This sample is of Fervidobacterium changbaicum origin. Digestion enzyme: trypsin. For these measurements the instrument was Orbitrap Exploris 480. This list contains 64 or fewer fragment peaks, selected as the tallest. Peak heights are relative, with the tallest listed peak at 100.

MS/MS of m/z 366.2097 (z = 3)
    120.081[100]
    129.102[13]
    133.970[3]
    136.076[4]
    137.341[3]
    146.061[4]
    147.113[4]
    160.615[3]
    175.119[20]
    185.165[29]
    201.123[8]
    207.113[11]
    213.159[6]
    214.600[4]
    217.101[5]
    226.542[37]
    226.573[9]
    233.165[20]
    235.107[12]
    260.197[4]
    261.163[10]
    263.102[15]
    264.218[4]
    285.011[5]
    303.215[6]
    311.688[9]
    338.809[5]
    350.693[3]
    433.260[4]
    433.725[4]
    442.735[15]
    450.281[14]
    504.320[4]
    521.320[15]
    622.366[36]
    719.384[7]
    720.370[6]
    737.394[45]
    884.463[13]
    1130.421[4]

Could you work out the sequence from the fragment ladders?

Precursor: m/z 366.2097; charge: 3+; neutral mass: 1095.607 Da.

For the y series, read from the C-terminus and start from water plus a proton (19.018):
y1 175.119: +156.101 = R
y2 303.215: +128.096 = K
y3 450.281: +147.066 = F
y4 521.320: +71.039 = A
y5 622.366: +101.046 = T
y6 737.394: +115.028 = D
y7 884.463: +147.069 = F
The gap from the last y ion to the whole peptide (MH+) is 212.15, which corresponds to a gap consistent with L/I + V

Sequence with mass gaps: [gap 212.15]FDTAFKR.

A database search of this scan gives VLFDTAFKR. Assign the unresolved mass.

212.15 Da is VL, whose residues add up to 212.152.
The whole peptide comes to 1095.608 Da, against 1095.607 measured.

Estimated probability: 99%
Fragment matches:
m/z 120.081: immonium F
m/z 175.119: y1
m/z 185.165: a2
m/z 213.159: b2
m/z 235.107: internal-FD-CO
m/z 261.163: y4²⁺
m/z 263.102: internal-FD
m/z 303.215: y2
m/z 311.688: y5²⁺
m/z 433.260: y3-NH3
m/z 433.725: y7-H2O²⁺
m/z 442.735: y7²⁺
m/z 450.281: y3
m/z 521.320: y4
m/z 622.366: y5
m/z 719.384: y6-H2O
m/z 720.370: y6-NH3
m/z 737.394: y6
m/z 884.463: y7